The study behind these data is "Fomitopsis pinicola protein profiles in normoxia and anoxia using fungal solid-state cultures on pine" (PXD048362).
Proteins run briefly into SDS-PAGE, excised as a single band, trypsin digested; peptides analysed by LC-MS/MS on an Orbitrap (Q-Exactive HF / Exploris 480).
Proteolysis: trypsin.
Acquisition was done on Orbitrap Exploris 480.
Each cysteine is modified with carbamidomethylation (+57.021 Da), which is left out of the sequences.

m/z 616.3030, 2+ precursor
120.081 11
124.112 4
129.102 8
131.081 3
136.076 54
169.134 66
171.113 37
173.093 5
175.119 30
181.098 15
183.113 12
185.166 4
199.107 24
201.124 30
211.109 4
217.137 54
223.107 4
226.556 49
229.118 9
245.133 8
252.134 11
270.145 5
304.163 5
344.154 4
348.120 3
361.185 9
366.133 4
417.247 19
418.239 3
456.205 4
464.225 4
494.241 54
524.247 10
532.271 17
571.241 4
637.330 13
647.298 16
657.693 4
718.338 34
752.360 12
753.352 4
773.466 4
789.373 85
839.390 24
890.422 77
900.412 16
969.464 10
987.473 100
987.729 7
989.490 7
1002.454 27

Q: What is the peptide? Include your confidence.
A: LMPTAADDLER
Match probability: 0.99

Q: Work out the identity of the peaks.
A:
171.113 internal-PT-CO
173.093 internal-TA
175.119 y1
181.098 internal-PT-H2O
199.107 internal-PT
217.137 a2
245.133 b2
252.134 internal-PTA-H2O
270.145 internal-PTA
304.163 y2
417.247 y3
494.241 y9²⁺
532.271 y4
647.298 y5
718.338 y6
789.373 y7
890.422 y8
969.464 y9-H2O
987.473 y9
Apparently also in the isolation window: EVYSDLYGER [z=2] - b2 229.118, y3 361.185, y4 524.247, y5 637.330, y6 752.360, y7 839.390, y8 1002.454